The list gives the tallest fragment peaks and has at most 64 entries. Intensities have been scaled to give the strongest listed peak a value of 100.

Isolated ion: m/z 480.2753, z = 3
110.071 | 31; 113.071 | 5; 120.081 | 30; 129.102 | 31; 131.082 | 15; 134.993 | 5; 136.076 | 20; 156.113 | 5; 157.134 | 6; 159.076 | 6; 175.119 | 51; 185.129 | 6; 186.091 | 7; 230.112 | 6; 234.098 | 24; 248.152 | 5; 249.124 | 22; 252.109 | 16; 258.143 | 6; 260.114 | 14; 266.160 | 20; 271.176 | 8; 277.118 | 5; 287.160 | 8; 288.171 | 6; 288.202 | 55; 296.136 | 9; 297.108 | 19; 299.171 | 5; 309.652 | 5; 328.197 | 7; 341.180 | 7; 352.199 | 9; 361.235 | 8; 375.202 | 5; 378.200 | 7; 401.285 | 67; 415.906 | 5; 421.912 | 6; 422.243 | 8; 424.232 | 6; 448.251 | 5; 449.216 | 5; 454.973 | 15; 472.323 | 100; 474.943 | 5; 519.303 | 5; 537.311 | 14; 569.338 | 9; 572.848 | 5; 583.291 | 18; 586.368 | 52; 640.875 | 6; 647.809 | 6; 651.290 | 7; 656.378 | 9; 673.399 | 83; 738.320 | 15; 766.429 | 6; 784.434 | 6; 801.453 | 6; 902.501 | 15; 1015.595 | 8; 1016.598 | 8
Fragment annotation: y1 (175.119) | y2 (288.202) | y3 (401.285) | y4 (472.323) | y5 (586.368) | y6 (673.399) | y7 (801.453) | y8 (902.501) | y9 (1015.595) | y11 2+ (640.875) | b2 (159.076) | b3 (296.136) | b4 (424.232) | b5 (537.311) | b7 (766.429) | y2-NH3 (271.176) | y5-NH3 (569.338) | y6-NH3 (656.378) | y6-H2O 2+ (328.197) | y7-NH3 (784.434) | b5-H2O (519.303) | b7-NH3 2+ (375.202) | a2 (131.082) | internal AI-CO (157.134) | internal AI (185.129) | internal TQ (230.112) | internal HK (266.160) | internal NAI (299.171) | imm. H (110.071) | y9 isotope (1016.598)
Proposed sequence: GTHKITQSNAILR [99%]
Molecular formula: C61H107N21O19
Precursor mass error: -0.8 ppm
Backbone bonds with an ion: 11 of 12
Source protein: Glutathione S-transferase Mu 2 (GSTM2, P28161)
Protein positions: 66-78
Taxon: Homo sapiens
Neutral mass: 1437.804 Da

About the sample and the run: Organism: Homo sapiens. Fragmentation | HCD.